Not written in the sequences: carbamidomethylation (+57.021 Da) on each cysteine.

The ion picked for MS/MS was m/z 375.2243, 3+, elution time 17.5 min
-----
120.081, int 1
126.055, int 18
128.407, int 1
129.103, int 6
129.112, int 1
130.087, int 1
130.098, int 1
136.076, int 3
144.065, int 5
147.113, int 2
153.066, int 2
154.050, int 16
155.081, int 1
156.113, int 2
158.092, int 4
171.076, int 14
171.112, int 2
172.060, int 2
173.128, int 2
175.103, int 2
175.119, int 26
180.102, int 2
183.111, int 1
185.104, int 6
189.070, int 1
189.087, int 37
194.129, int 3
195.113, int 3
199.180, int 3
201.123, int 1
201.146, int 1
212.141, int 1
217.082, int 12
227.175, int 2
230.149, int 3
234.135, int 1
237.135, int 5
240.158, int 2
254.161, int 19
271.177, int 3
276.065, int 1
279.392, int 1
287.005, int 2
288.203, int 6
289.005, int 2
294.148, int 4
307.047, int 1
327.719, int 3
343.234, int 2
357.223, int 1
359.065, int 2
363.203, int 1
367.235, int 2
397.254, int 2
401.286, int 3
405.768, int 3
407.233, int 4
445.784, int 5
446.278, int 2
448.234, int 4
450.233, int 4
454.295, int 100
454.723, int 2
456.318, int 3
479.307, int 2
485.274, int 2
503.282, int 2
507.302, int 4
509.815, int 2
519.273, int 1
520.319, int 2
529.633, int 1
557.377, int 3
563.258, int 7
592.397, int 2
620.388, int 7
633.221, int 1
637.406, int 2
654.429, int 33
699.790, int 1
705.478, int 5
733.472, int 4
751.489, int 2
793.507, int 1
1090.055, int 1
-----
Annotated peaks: {"175.119": "y1 +R", "288.203": "y2 +L", "401.286": "y3 +L", "201.146": "y3^2", "557.377": "y5 +GV", "654.429": "y6 +P", "327.719": "y6^2", "405.768": "y7^2 +R", "454.295": "y8^2 +P", "217.082": "b2 +SE", "158.092": "y1-NH3", "271.177": "y2-NH3", "637.406": "y6-NH3", "793.507": "y7-NH3", "397.254": "y7-NH3^2", "445.784": "y8-NH3^2", "509.815": "y9-H2O^2", "189.087": "a2", "155.081": "internal PG", "199.180": "internal LL-CO", "227.175": "internal LL", "254.161": "internal PR", "367.235": "internal PGVL", "507.302": "internal PRPGV", "620.388": "internal PRPGVL", "129.112": "immonium R"}
Proposed peptides:
* SEPRPGVLLR (99%)
Error: +0.1 ppm
Share of listed intensity explained: 61%
Bonds covered: 7 of 9
From protein: Coagulation factor VII (F7, P08709)
Protein positions: 453-462
Organism: Homo sapiens
Precursor neutral mass: 1122.651 Da

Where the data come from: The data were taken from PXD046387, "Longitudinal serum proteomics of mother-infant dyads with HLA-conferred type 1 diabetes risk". Taxon: Homo sapiens. Sample details: material: serum; clinical group: HLA-conferred type 1 diabetes risk; time: time of delivery. Digest: trypsin. Fragmentation: HCD; instrument: Q Exactive HF.